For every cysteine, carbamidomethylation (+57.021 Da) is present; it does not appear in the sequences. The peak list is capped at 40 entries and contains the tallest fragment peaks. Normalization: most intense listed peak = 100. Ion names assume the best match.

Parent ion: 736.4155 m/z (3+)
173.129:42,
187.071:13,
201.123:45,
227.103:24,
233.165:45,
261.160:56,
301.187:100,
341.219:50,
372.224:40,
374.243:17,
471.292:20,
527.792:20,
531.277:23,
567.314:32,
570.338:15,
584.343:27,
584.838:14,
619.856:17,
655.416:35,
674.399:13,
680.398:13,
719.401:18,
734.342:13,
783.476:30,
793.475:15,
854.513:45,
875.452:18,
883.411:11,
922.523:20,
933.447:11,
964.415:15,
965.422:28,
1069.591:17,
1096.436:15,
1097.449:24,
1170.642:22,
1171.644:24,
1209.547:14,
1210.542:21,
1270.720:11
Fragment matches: [(301.187, "y3"), (372.224, "y4"), (471.292, "y5"), (655.416, "y7"), (783.476, "y8"), (854.513, "y9"), (187.071, "b2")]
Potential peptides:
1. ADPELKKELSEIAQAIVAPGK (probable)
Mods: none
Error: +1.7 ppm
Bonds covered: 7 of 20
Taxon: Nasonia vitripennis
Observed mass: 2206.225 Da
Residues whose order the peaks leave open: A1-D2, P3-I12, A15-I16, P19-K21

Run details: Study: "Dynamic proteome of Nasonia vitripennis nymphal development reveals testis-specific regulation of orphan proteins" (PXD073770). Taxon: Nasonia vitripennis. Cleavage enzyme: trypsin. The measurements were made on Q Exactive HF.